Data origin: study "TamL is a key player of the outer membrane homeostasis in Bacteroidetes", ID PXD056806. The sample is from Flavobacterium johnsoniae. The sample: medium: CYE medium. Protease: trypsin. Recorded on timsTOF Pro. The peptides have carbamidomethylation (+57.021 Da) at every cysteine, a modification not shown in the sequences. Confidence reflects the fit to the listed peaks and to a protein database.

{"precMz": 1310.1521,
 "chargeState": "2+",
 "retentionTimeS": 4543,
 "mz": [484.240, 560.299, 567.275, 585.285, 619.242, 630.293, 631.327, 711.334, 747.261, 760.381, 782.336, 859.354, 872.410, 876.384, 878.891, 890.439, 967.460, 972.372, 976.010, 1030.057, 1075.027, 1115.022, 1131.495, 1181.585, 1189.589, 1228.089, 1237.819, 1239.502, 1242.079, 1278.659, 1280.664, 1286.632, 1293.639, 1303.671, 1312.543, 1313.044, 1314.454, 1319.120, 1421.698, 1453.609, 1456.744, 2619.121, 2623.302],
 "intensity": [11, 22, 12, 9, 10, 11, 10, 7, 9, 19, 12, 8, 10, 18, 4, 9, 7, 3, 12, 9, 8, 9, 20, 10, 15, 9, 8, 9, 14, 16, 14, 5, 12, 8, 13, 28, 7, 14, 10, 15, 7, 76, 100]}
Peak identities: y5 = 560.299, y7 = 760.381, b8 = 876.384, b5-H2O = 567.275, b11-H2O = 1181.585, b5 = 585.285, y20++ = 1075.027, b8-NH3 = 859.354, b14 = 1456.744, b7-H2O = 711.334, b12 = 1286.632
Suggested sequence: ELIDNSGM[+15.9949]PILSAVQFQEAADQVK, 90%
Elemental formula: C113H183N29O40S
Theoretical neutral mass: 2618.2898 Da
Backbone bonds with an ion: 7 of 23
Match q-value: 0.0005
Protein: Succinate--CoA ligase [ADP-forming] subunit beta (sucC, A5FHX8)
Residues: 370-393
Species: Flavobacterium johnsoniae
Observed mass: 2618.290 Da
Order not shown by the fragments: E1-D4, S6-M8, P9-S12, A13-V14, Q15-Q17, E18-A19, A20-K24